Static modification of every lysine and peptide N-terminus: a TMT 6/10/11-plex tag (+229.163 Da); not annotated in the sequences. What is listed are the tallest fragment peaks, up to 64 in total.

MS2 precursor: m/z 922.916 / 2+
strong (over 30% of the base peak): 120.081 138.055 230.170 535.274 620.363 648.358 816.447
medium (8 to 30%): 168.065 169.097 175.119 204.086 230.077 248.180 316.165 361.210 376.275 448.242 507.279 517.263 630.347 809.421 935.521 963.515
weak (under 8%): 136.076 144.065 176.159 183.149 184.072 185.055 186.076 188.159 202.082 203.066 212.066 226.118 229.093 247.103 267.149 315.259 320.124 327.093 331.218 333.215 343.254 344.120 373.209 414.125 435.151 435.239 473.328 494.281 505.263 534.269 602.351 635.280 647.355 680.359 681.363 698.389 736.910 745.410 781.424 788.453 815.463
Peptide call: MSSIPAFFGDDSNNN
How sure: 99%
Next best: nothing close
Theoretical neutral mass: 1843.8250 Da
Bonds covered: 8 of 14
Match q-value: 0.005
Protein: Hemocyanin type 1 (A0A7R6RYX0)
Measured neutral mass: 1843.817 Da
Specificity: one end was not made by the enzyme
Residues the ladder does not order: F8-N13
Matched peaks: b3 = 535.274; b4 = 648.358; tag ion = 230.170; a4 = 620.363; b6 = 816.447; imm. F = 120.081; b2 = 448.242; a3 = 507.279; b3-H2O = 517.263; b4-H2O = 630.347; b7 = 963.515; b1 = 361.210; int(PAF) = 316.165; int(PA) = 169.097; y2-NH3 = 230.077; a7 = 935.521; a6 = 788.453; int(FGD) = 320.124; y2-H2O = 229.093; y2 = 247.103; int(SN) = 202.082; a1 = 333.215; int(FGDD) = 435.151; b5 = 745.410; int(DS) = 203.066; int(SN-H2O) = 184.072; y3-NH3 = 344.120; int(PAFFGD) = 635.280; int(DS-H2O) = 185.055

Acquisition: Organism(s): Haliotis discus hannai. Conditions of this sample: run type: fraction series; material: cerebral ganglion; time of day: 00:00 (group D) and 12:00 (group L) mixed in TMT set. The enzyme used for digestion was trypsin. Acquisition details: instrument LTQ FT, fragmentation HCD.